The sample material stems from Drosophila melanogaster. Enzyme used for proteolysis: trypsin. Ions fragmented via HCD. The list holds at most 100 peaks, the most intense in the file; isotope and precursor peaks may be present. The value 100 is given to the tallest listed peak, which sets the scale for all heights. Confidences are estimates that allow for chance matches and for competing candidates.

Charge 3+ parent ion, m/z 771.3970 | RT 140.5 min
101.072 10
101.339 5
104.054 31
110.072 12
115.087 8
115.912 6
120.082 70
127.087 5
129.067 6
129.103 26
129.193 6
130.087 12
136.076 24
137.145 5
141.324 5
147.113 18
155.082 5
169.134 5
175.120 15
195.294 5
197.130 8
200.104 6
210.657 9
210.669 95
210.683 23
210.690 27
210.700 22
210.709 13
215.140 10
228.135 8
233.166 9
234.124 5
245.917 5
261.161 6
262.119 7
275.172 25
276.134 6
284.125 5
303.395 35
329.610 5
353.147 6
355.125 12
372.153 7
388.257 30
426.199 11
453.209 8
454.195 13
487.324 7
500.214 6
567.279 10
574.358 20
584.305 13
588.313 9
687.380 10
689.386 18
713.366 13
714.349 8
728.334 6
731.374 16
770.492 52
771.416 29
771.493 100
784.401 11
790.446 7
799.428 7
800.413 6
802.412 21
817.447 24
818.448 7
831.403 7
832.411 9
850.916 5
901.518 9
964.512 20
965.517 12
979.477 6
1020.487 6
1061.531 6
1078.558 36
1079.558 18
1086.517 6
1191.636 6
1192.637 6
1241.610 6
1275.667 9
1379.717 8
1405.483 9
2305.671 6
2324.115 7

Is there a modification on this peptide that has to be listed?
Negative.

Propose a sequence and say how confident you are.
QAGDVLFAMSTLNFQDSVLGAK (very strong, 99%)

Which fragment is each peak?
120.082,Imm-F
1078.558,y10
104.054,Imm-M
388.257,y4
129.103,y1-H2O
275.172,y3
817.447,y8
802.412,b8
964.512,y9
574.358,y6
1079.558,y10 iso1
147.113,y1
689.386,y7
731.374,b7
454.195,b5-NH3
584.305,b6
713.366,b7-H2O
965.517,y9 iso1
355.125,b4-NH3
130.087,y1-NH3
784.401,b8-H2O
101.072,a1
215.140,internal TL
567.279,b6-NH3
1275.667,y12-NH3
233.166,internal LF-CO
197.130,internal TL-H2O
714.349,b7-NH3
453.209,b5-H2O
1379.717,y13
228.135,internal LN
262.119,internal NF
818.448,y8 iso1
799.428,y8-H2O
487.324,y5
372.153,b4
1191.636,y11
1192.637,y11 iso1
800.413,y8-NH3
1061.531,y10-NH3
261.161,internal LF
200.104,b2
276.134,internal FQ
129.067,internal AG
1020.487,b10
234.124,internal NF-CO

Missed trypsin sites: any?
No, none.

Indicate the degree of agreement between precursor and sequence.
Computed m/z 771.3912, giving +7.5 ppm error.

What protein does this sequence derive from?
GH07286p (Dmel\CG13850, Q9VD14), residues 241 to 262.